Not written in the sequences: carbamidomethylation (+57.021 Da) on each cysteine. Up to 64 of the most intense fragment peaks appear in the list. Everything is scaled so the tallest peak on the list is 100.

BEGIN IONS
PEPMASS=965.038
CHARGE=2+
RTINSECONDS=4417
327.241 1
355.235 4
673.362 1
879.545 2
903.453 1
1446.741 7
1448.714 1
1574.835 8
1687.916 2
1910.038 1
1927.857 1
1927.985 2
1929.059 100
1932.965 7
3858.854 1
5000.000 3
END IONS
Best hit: GALIKPWLFTEIQEQR
How sure: 0.90
PTMs: none | Molecular formula: C90H141N23O24 | Calculated mass: 1928.0520 Da | Cleavages seen: 6 of 15 | Neutral mass: 1928.061 Da
Peak identities:
327.241 a4
355.235 b4
673.362 y5
879.545 b8
903.453 y7
1446.741 y11
1574.835 y12
1687.916 y13
1929.059 p

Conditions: This sample is of Adineta vaga origin. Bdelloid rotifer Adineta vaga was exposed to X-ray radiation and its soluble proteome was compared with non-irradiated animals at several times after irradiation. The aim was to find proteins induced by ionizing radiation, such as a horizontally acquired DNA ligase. Conditions of this sample: material: whole animal soluble protein extract. The peptides result from digestion with trypsin. Source instrument: timsTOF Pro.